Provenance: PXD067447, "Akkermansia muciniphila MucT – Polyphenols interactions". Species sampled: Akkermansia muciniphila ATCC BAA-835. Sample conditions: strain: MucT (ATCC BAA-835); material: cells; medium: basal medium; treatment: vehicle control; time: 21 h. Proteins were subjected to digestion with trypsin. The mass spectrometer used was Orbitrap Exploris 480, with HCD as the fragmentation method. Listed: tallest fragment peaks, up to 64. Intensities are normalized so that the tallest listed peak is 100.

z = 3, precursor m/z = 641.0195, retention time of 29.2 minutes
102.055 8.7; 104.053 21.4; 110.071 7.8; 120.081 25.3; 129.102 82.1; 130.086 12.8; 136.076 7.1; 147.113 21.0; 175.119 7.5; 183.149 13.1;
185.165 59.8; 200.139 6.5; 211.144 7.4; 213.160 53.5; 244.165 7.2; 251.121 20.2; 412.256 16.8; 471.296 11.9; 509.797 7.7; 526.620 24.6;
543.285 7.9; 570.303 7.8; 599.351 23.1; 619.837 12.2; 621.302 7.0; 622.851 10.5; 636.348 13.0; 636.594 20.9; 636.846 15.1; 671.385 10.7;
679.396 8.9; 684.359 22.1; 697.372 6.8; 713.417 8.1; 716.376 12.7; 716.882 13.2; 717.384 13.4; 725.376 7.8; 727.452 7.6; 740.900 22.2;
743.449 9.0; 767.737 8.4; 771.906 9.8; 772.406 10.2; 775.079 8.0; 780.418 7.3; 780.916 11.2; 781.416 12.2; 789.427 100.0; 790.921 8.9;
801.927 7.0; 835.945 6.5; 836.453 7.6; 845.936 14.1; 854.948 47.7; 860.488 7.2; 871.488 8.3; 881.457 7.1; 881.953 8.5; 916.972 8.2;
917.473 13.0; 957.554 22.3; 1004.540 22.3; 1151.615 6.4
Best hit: VIMPLEGSHPLRAMLEK (0.99)
Modified residues: none
Chemical formula: C85H145N23O23S2
Monoisotopic mass: 1920.0325 Da
Error: +2.2 ppm
Backbone bonds with an ion: 7 of 16
Protein match: OsmC family protein (Amuc_1538, B2ULH2)
Organism: Akkermansia muciniphila
Observed mass: 1920.037 Da
Residues the ladder does not order: V1-I2, G7-H9, P10-E16
Peak assignments: 789.43 -> y_14++; 129.10 -> y_1-H2O; 185.17 -> a_2; 213.16 -> b_2; 854.95 -> y_15++; 526.62 -> y_14+++; 957.55 -> y_8; 740.90 -> y_13++; 684.36 -> y_12++; 104.05 -> imm. M; 147.11 -> y_1; 845.94 -> y_15-H2O++; 183.15 -> int. PL-CO; 130.09 -> y_1-NH3; 781.42 -> y_14-NH3++ iso1; 619.84 -> y_11++; 780.92 -> y_14-NH3++; 102.06 -> imm. E; 570.30 -> y_15+++; 110.07 -> imm. H; 211.14 -> int. PL; 780.42 -> y_14-H2O++; 621.30 -> int. PLEGSH
Probably co-isolated: MFGSFTTVPAPK/2 at m/z 641.83, with 244.17 -> y_2; 412.26 -> y_4; 713.42 -> y_7; 860.49 -> y_8; 1004.54 -> y_10; 1151.62 -> y_11